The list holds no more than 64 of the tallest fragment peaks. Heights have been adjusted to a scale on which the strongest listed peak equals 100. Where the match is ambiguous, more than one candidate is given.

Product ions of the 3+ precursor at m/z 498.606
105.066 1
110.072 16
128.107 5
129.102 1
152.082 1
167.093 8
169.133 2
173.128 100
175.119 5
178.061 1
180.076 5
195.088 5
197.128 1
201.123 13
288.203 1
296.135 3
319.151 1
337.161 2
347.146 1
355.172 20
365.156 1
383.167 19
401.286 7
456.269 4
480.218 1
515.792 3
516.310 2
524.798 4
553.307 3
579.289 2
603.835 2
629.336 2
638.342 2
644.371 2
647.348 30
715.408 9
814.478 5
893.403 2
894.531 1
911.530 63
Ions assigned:
| m/z | ion |
|---|---|
| 173.13 | a2 |
| 911.53 | y8 |
| 647.35 | y12(2+) |
| 383.17 | internal STGH |
| 110.07 | Imm-H |
| 201.12 | b2 |
| 715.41 | y6 |
| 167.09 | internal GH-CO |
| 401.29 | y3 |
| 195.09 | internal GH |
| 175.12 | y1 |
| 814.48 | y7 |
| 456.27 | y8(2+) |
| 524.80 | y9(2+) |
| 296.14 | internal TGH |
| 553.31 | y10(2+) |
| 515.79 | y9-H2O(2+) |
| 169.13 | internal PV-CO |
| 603.84 | y11(2+) |
| 644.37 | y5 |
| 638.34 | y12-H2O(2+) |
| 516.31 | y4 |
| 197.13 | internal PV |
| 288.20 | y2 |
Peptide call: SISTGHPVAQDLLR
Chance of being right: 99%
PTMs: none; Elemental formula: C64H108N20O21; Share of listed intensity explained: 86%; Backbone bonds with an ion: 12 of 13; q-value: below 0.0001; Protein's organism: Paracoccus denitrificans; Observed mass: 1492.796 Da; Residues whose order the peaks leave open: S1-I2

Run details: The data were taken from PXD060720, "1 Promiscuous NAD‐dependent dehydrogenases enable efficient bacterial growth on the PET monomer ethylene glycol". Source organism: Paracoccus denitrificans SD1. Experimental condition: material: cells. Protease: trypsin. Data were collected with HCD fragmentation on Orbitrap Exploris 480.